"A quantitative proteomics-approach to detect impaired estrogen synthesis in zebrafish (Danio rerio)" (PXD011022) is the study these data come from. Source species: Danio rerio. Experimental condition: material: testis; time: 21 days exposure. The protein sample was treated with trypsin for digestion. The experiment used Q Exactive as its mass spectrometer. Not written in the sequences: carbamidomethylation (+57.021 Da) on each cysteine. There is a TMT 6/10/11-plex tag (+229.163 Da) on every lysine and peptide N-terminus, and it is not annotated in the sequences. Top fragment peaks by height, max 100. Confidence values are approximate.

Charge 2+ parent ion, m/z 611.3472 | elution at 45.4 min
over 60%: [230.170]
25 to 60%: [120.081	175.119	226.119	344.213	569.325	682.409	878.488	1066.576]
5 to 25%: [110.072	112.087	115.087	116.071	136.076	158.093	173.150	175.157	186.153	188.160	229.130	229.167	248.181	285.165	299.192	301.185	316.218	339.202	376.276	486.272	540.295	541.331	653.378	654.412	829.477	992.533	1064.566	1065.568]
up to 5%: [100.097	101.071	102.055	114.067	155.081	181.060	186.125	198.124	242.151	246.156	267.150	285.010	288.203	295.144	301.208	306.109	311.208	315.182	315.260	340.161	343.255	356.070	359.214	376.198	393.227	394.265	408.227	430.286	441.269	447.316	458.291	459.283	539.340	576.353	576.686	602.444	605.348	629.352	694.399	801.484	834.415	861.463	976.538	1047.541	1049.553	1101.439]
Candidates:
- NPQLFFAR, very strong
Modified residues: only the fixed ones
Theoretical neutral mass: 1220.6869 Da
Intensity explained: 66%
Backbone bonds with an ion: 7 of 7
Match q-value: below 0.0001
Protein: Annexin (anxa13, Q6PHG3)
Location: 245-252
Peak annotations: 230.170 whole tag, 120.081 immonium F, 344.213 b1, 175.119 y1, 569.325 b3, 226.119 internal-PQ, 878.488 y7, 682.409 b4, 339.202 internal-PQL, 316.218 a1, 829.477 b5, 158.093 y1-NH3, 540.295 y4, 541.331 a3, 229.130 y2-NH3, 112.087 immonium R-NH3, 653.378 y5, 654.412 a4, 486.272 internal-PQLF, 246.156 y2, 801.484 a5, 101.071 immonium Q, 376.198 y3-NH3, 393.227 y3, 861.463 y7-NH3, 976.538 b6, 408.227 internal-LFF, 198.124 internal-PQ-CO, 295.144 internal-FF, 441.269 b2, 242.151 internal-QL, 267.150 internal-FF-CO